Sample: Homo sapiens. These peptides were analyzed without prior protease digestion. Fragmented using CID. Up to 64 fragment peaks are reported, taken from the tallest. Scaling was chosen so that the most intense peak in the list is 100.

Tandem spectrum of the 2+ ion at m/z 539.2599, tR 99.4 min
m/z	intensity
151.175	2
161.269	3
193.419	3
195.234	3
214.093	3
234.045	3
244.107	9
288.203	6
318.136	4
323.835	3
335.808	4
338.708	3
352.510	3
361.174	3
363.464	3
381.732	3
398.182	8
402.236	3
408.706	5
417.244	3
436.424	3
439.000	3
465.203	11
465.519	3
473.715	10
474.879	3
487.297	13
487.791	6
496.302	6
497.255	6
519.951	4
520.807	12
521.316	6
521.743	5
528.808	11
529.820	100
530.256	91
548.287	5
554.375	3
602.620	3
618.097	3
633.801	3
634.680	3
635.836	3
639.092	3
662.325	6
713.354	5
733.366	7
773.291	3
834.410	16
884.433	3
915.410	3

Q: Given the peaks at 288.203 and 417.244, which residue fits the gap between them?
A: The peaks are 129.041 apart, matching glutamate (E) with residue mass 129.043.

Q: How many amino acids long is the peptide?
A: Length: 9 residues.

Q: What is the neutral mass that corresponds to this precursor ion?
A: 1076.505 Da, found by subtracting 1.00728 from the m/z and multiplying the difference by 2.

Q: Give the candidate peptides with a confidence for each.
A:
1) GWTANMERI [99%]

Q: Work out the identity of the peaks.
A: 244.107 b(2); 288.203 y(2); 398.182 b(4)-H2O; 408.706 y(7)-H2O^2+; 417.244 y(3); 465.203 b(8)-NH3^2+; 473.715 b(8)^2+; 530.256 p-H2O^2+; 548.287 y(4); 662.325 y(5); 733.366 y(6); 773.291 b(7)-NH3; 834.410 y(7)

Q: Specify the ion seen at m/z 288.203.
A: That's y(2) at m/z 288.203, in other words the last 2 residues (RI), charge 1+.

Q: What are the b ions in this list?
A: b2 and b8.